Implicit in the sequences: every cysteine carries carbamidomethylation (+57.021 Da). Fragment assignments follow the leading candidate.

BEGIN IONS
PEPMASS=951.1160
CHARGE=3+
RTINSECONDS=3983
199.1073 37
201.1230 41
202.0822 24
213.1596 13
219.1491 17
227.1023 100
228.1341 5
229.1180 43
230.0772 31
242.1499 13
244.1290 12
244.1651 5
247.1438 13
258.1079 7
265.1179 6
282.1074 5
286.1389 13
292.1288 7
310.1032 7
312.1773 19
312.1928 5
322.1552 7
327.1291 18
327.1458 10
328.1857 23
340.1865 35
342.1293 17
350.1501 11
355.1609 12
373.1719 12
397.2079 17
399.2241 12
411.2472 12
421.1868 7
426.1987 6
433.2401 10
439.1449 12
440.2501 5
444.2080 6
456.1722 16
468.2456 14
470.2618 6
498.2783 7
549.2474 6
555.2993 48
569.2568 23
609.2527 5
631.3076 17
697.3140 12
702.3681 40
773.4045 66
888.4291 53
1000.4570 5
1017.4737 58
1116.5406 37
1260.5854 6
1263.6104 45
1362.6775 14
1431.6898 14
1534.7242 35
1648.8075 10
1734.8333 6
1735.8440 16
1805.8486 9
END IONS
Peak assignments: y2+ at 312.18; y3+ at 411.25; y4+ at 498.28; y5+ at 555.30; y6+ at 702.37; y7+ at 773.40; y8+ at 888.43; y9+ at 1017.47; y10+ at 1116.54; y11+ at 1263.61; y12+ at 1362.68; y14+ at 1534.72; y16+ at 1734.83; b2+ at 230.08; b3+ at 327.13; b4+ at 456.17; b5+ at 569.26; b7+ at 697.31; b3-NH3+ at 310.10; b4-NH3+ at 439.14; b6-NH3+ at 609.25; a2+ at 202.08; int. PE-CO at 199.11; int. SL at 201.12; int. VF-CO at 219.15; int. PE at 227.10; int. VE at 229.12; int. LGA at 242.15; int. GSV at 244.13; int. VF at 247.14; int. LGD at 286.14; int. GAY at 292.13; int. YW-CO at 322.16; int. PEL at 340.19; int. DPE at 342.13; int. YW at 350.15; int. SLGD at 373.17; int. PELG at 397.21; int. AYW at 421.19; int. PELGA at 468.25; int. PELGAY at 631.31
Top hit: NDPELGAYWASLGDVFVEDAFGSVHR
Confidence: very high
Close rivals: n/a
Mods: none
Calculated mass: 2850.3249 Da
Cleavages seen: 18 of 25
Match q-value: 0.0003
Observed mass: 2850.326 Da
Order not shown by the fragments: N1-D2, G6-A7, Y8-A10, S11-L12, G13-D14, H25-R26

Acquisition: Cleavage enzyme: trypsin. Measured on Q Exactive (HCD).